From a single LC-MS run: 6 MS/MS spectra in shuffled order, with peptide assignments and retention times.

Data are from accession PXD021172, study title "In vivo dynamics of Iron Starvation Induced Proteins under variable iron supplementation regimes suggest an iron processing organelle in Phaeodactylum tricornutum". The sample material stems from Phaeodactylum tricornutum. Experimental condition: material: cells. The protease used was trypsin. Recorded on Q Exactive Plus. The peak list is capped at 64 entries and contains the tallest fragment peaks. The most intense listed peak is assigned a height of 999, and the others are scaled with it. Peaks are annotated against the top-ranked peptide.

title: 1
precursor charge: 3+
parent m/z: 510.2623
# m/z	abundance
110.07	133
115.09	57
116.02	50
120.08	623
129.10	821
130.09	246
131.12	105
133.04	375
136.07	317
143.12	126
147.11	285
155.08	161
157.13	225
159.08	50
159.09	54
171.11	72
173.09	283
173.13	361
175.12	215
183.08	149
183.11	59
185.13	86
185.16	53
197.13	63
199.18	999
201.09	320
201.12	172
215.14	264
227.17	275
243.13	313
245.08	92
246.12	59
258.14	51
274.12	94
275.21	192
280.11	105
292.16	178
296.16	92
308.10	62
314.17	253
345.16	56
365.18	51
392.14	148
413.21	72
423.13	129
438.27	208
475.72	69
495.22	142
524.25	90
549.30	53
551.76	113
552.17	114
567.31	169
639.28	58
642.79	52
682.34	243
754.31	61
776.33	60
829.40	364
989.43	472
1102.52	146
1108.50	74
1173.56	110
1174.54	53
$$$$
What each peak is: 147.11 (y(1) +K), 275.21 (y(2) +K), 438.27 (y(3) +Y), 567.31 (y(4) +E), 682.34 (y(5) +D), 829.40 (y(6) +F), 989.43 (y(7) +C[+57.0215]), 495.22 (y(7)^2), 1102.52 (y(8) +L), 551.76 (y(8)^2), 1173.56 (y(9) +A), 227.17 (b(2) +LL), 129.10 (y(1)-18), 130.09 (y(1)-17), 549.30 (y(4)-18), 642.79 (y(10)-18^2), 199.18 (a(2)), 157.13 (internal AL-28), 173.09 (internal EA-28), 183.08 (internal EA-18), 185.13 (internal AL), 201.09 (internal EA), 215.14 (internal LE-28), 243.13 (internal LE), 245.08 (internal DE), 246.12 (internal LC[+57.0215]-28), 274.12 (internal LC[+57.0215]), 280.11 (internal C[+57.0215]F-28), 292.16 (internal YK), 296.16 (internal LEA-18), 308.10 (internal C[+57.0215]F), 314.17 (internal LEA), 345.16 (internal ALC[+57.0215]), 392.14 (internal FDE), 423.13 (internal C[+57.0215]FD), 552.17 (internal C[+57.0215]FDE), 120.08 (immonium F), 133.04 (immonium C(cam)), 136.07 (immonium Y)
Suggested sequence: LLEALC[+57.0215]FDEYKK, very strong
Elution time: 48.8 minutes

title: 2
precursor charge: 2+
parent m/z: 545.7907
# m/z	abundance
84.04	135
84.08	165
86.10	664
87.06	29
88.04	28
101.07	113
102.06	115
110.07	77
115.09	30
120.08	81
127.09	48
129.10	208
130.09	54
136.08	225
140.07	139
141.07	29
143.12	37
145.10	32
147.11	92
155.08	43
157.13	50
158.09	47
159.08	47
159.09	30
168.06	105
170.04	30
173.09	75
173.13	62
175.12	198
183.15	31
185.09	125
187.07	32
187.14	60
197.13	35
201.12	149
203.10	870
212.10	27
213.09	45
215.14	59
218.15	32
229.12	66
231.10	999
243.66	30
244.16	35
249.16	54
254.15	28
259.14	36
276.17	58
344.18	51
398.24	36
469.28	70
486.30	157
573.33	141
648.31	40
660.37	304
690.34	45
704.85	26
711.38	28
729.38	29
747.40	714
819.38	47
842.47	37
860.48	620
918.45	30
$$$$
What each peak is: 175.12 (y(1) +R), 276.17 (y(2) +T), 486.30 (y(4) +PI), 573.33 (y(5) +S), 660.37 (y(6) +S), 747.40 (y(7) +S), 860.48 (y(8) +L), 231.10 (b(2) +TE), 344.18 (b(3) +L), 158.09 (y(1)-17), 259.14 (y(2)-17), 469.28 (y(4)-17), 729.38 (y(7)-18), 842.47 (y(8)-18), 213.09 (b(2)-18), 203.10 (a(2)), 173.13 (internal LS-28), 185.09 (internal SP), 187.14 (internal IT-28), 197.13 (internal IT-18), 201.12 (internal LS), 215.14 (internal IT), 84.04 (immonium E-18), 86.10 (immonium L/I), 102.06 (immonium E)
Suggested sequence: TELSSSPITR, very strong
Elution time: 24.7 minutes

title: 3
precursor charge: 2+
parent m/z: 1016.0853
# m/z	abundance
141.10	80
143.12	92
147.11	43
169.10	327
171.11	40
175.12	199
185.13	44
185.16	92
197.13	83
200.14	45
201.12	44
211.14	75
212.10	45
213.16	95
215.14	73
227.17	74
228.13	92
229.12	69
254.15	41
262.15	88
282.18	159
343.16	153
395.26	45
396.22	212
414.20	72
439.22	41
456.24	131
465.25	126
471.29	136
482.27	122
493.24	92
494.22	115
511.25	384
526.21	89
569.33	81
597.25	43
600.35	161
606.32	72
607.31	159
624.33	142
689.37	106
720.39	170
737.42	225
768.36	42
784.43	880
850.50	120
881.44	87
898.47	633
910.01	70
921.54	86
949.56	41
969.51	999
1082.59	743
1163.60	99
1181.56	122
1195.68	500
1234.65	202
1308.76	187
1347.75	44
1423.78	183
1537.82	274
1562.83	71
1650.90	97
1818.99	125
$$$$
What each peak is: 175.12 (y(1) +R), 262.15 (y(2) +S), 600.35 (y(6)), 784.43 (y(8) +PS), 898.47 (y(9) +N), 969.51 (y(10) +A), 1082.59 (y(11) +I), 1195.68 (y(12) +L), 1308.76 (y(13) +L), 1423.78 (y(14) +D), 1537.82 (y(15) +N), 1650.90 (y(16) +L), 1818.99 (y(18) +PA), 910.01 (y(18)^2), 213.16 (b(2) +LV), 881.44 (y(9)-17), 185.16 (a(2)), 141.10 (internal PA-28), 143.12 (internal AV-28), 169.10 (internal PA), 171.11 (internal AV), 185.13 (internal AL), 197.13 (internal VP), 200.14 (internal LN-28), 201.12 (internal DL-28), 212.10 (internal NP), 227.17 (internal LL), 228.13 (internal LN), 229.12 (internal DL), 282.18 (internal PAL), 343.16 (internal LND), 396.22 (internal PALN), 414.20 (internal ALND), 511.25 (internal PALND), 624.33 (internal PALNDL)
Suggested sequence: LVPALNDLLIANPSPAAVSR, very strong
Elution time: 71.0 minutes

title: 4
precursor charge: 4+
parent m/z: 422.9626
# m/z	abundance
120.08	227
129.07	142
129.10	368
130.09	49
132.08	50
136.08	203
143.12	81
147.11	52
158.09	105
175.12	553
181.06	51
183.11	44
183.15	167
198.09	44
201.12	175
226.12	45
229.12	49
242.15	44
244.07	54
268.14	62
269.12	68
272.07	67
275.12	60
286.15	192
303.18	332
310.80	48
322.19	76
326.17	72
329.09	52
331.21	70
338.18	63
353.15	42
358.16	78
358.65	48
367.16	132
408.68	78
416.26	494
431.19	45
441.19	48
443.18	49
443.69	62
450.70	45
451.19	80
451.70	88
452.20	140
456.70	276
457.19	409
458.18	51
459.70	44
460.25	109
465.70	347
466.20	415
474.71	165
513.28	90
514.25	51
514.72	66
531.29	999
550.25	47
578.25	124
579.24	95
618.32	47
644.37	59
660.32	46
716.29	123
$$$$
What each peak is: 175.12 (y(1) +R), 303.18 (y(2) +Q), 416.26 (y(3) +L), 531.29 (y(4) +D), 644.37 (y(5) +I), 367.16 (b(6)^2), 431.19 (b(7)^2 +Q), 474.71 (b(8)^2 +S), 158.09 (y(1)-17), 286.15 (y(2)-17), 513.28 (y(4)-18), 272.07 (b(2)-17), 329.09 (b(3)-17), 441.19 (b(4)-18), 578.25 (b(5)-18), 579.24 (b(5)-17), 716.29 (b(6)-17), 358.16 (b(6)-18^2), 358.65 (b(6)-17^2), 465.70 (b(8)-18^2), 466.20 (b(8)-17^2), 514.72 (b(9)-17^2), 201.12 (internal ID-28), 229.12 (internal ID), 242.15 (internal LQ), 275.12 (internal HH), 326.17 (internal PID), 353.15 (internal HQS)
Suggested sequence: QC[+57.0215]GIHHQSPIDLQR, very strong
Elution time: 18.8 minutes

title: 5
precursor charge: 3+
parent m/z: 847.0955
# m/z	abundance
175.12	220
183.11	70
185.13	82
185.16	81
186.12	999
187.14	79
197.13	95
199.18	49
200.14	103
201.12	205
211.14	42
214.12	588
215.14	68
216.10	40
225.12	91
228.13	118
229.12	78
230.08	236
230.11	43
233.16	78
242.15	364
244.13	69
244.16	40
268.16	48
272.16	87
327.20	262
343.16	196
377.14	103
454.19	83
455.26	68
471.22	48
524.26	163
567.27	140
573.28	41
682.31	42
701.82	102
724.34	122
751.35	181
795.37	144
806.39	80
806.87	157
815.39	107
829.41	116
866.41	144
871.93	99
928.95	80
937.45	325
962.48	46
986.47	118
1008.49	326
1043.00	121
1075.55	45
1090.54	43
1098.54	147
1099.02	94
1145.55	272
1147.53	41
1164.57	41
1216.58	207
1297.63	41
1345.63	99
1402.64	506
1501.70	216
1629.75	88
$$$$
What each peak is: 175.12 (y(1) +R), 524.26 (y(3) +WY), 724.34 (y(5) +AE), 795.37 (y(6) +A), 866.41 (y(7) +A), 937.45 (y(8) +A), 1008.49 (y(9) +A), 1145.55 (y(10) +H), 573.28 (y(10)^2), 1216.58 (y(11) +A), 1345.63 (y(12) +E), 1402.64 (y(13) +G), 701.82 (y(13)^2), 1501.70 (y(14) +V), 751.35 (y(14)^2), 1629.75 (y(15) +Q), 815.39 (y(15)^2), 871.93 (y(16)^2 +L), 928.95 (y(17)^2 +N), 986.47 (y(18)^2 +D), 1043.00 (y(19)^2 +L), 214.12 (b(2) +NV), 327.20 (b(3) +L), 455.26 (b(4) +Q), 806.39 (y(15)-18^2), 806.87 (y(15)-17^2), 1098.54 (y(20)-17^2), 186.12 (a(2)), 200.14 (internal NL-28), 201.12 (internal LD-28), 228.13 (internal NL), 229.12 (internal LD), 230.08 (internal DN), 242.15 (internal LQ), 343.16 (internal LDN), 471.22 (internal QLDN)
Suggested sequence: NVLQLDNLQVGEAHAAAAAEWYR, very strong
Elution time: 61.3 minutes

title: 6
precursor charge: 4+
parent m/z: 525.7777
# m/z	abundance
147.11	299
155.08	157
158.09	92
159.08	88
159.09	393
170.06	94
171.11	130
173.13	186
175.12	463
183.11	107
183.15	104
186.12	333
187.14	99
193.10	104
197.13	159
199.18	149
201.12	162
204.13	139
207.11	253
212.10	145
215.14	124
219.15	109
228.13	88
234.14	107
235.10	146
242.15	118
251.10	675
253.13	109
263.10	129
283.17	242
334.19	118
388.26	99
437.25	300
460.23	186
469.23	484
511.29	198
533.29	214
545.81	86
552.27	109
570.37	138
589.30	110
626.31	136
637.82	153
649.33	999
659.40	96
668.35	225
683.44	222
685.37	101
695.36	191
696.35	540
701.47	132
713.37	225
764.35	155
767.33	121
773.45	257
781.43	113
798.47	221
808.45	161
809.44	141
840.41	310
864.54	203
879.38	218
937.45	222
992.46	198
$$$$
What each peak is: 175.12 (y(1) +R), 437.25 (y(3) +YV), 552.27 (y(4) +D), 649.33 (y(5) +P), 764.35 (y(6) +D), 879.38 (y(7) +D), 992.46 (y(8) +I), 589.30 (y(10)^2 +GK), 637.82 (y(11)^2 +P), 713.37 (b(6)), 158.09 (y(1)-17), 695.36 (b(6)-18), 696.35 (b(6)-17), 808.45 (b(7)-18), 545.81 (b(10)-18^2), 685.37 (a(6)), 283.17 (internal PGK), 511.29 (internal PGKID), 626.31 (internal PGKIDD)
Suggested sequence: QPRPAYIPGKIDDPDYVR, very strong
Elution time: 34.2 minutes